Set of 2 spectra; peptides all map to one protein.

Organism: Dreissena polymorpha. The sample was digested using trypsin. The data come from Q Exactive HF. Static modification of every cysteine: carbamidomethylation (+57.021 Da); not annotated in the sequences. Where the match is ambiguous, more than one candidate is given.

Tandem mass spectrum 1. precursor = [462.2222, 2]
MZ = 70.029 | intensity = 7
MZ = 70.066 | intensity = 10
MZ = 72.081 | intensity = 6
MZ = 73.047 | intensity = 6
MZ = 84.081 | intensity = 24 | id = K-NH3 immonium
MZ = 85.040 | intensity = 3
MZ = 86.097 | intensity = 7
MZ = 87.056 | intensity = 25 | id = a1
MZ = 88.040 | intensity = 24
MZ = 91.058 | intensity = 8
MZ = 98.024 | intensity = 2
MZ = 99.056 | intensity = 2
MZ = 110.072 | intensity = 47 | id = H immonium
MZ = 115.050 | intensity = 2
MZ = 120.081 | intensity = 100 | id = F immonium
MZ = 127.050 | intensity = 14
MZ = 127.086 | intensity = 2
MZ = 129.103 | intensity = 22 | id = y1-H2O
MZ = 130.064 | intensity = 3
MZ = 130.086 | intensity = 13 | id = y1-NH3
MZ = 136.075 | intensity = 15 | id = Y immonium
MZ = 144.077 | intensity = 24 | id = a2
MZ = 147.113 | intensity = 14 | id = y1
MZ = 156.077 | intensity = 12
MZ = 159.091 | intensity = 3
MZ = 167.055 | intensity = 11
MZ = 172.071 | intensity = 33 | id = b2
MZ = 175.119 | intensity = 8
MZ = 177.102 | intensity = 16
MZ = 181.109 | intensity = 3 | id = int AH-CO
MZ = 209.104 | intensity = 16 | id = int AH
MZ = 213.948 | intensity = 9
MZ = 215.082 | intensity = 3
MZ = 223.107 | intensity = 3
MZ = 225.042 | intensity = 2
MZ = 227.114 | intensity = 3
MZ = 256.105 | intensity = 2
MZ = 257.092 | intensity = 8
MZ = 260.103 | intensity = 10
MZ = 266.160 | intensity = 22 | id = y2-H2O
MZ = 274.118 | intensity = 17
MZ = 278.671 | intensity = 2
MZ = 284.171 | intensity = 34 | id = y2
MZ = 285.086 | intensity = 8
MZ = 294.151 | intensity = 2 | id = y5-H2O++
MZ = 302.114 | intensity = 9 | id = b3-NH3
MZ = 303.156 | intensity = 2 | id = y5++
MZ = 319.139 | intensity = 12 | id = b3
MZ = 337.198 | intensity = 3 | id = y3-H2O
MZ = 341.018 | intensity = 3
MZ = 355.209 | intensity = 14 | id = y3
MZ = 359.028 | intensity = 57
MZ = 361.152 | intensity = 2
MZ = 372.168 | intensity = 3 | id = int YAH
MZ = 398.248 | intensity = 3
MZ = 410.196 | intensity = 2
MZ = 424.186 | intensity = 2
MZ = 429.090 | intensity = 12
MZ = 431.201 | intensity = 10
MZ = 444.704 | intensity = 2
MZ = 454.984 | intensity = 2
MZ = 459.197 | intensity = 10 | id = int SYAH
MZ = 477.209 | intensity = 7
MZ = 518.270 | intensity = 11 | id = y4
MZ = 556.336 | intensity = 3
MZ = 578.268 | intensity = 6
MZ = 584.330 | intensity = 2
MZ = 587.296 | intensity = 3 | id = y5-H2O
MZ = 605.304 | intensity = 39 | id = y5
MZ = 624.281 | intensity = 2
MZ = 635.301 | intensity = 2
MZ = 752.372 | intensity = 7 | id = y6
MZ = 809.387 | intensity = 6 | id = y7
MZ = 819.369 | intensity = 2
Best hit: NGFSYAHK
Probability: 0.99

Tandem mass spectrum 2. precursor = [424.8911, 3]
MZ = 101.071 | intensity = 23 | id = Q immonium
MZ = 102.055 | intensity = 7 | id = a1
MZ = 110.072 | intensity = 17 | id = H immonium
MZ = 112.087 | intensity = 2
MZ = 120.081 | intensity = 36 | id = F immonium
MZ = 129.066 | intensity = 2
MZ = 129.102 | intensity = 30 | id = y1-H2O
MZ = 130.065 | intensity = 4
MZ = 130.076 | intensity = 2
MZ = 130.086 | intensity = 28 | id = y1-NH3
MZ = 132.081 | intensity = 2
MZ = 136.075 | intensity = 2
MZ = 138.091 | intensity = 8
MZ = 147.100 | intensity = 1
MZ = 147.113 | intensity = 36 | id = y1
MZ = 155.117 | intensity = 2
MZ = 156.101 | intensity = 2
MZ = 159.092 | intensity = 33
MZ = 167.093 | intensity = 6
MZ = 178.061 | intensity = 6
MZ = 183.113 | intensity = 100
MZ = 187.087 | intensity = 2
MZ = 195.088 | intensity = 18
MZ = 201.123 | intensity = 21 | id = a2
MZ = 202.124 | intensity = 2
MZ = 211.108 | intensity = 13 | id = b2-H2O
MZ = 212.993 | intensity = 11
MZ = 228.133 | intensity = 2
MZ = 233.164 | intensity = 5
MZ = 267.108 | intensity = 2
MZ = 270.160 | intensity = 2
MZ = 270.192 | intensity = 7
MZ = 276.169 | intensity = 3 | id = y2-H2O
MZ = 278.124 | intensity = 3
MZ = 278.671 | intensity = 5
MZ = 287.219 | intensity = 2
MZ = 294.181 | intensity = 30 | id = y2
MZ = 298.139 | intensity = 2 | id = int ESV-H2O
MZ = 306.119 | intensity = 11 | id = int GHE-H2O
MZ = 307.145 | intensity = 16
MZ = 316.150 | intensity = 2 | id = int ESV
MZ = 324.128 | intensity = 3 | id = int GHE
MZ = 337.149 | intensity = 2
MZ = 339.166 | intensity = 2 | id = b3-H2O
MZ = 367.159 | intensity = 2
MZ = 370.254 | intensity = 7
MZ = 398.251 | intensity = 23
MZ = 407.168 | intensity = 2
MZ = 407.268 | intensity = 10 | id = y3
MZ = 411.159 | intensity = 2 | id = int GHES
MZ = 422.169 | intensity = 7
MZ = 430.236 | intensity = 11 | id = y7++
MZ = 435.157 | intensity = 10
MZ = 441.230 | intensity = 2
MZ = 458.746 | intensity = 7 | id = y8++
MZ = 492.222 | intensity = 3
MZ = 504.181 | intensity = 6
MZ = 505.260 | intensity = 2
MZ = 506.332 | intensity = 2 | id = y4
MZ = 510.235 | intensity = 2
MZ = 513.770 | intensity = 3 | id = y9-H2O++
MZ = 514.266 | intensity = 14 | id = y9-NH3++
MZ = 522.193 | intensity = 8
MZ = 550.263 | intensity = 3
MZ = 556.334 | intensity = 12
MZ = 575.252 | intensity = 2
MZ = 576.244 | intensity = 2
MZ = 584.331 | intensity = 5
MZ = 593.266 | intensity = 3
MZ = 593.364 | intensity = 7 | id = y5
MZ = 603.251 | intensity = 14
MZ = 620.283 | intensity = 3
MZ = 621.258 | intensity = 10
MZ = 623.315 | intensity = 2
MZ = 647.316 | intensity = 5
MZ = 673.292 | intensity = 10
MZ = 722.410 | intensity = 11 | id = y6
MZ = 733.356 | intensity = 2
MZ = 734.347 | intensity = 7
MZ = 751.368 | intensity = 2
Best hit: EVQGHESVLFK
Probability: 0.99

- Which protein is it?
  Actin-modulator (DPMN_004108, A0A9D4RVD9).

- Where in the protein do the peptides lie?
  EVQGHESVLFK (180-190), NGFSYAHK (380-387).

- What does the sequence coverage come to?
  19 of the 419 residues, or 5%.